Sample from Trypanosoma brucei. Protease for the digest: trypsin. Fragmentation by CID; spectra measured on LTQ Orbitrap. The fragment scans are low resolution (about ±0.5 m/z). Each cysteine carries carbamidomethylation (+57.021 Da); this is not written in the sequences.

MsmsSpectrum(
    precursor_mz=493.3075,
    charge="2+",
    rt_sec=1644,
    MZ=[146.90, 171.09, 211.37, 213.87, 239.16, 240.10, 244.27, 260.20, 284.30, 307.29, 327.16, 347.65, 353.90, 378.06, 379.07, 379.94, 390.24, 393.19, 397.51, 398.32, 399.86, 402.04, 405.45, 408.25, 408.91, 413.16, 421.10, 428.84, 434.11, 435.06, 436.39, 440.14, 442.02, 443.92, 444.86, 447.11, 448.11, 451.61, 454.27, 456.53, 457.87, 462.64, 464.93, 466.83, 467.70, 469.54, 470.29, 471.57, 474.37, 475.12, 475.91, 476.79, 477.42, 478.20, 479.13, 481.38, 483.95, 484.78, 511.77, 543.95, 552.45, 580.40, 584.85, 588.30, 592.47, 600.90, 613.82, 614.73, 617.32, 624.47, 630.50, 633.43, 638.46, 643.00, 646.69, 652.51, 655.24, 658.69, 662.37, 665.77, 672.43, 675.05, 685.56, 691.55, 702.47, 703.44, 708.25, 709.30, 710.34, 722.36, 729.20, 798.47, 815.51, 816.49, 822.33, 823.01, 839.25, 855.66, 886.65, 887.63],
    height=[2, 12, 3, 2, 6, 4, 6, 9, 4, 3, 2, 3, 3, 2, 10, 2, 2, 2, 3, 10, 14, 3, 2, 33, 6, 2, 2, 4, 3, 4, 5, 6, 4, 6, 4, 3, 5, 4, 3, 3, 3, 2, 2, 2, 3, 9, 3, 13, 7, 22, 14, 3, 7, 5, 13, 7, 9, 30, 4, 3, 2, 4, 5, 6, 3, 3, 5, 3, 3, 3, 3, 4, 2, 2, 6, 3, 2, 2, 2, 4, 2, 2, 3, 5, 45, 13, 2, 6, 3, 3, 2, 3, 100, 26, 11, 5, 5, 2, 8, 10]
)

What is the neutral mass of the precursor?
Computed: 984.600 Da. Method: (m/z − 1.00728) × 2.

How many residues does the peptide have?
Its length is 9 residues.

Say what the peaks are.
171.09	b2
260.20	y2
284.30	b3
398.32	b4
408.25	y7^2
474.37	y4
484.78	precursor-H2O^2
588.30	y5
702.47	y6
703.44	y6 iso1
798.47	y7-NH3
815.51	y7
816.49	y7 iso1
886.65	y8

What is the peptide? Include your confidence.
* VALNNTLLK | confident

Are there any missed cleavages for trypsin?
Missed cleavages: none.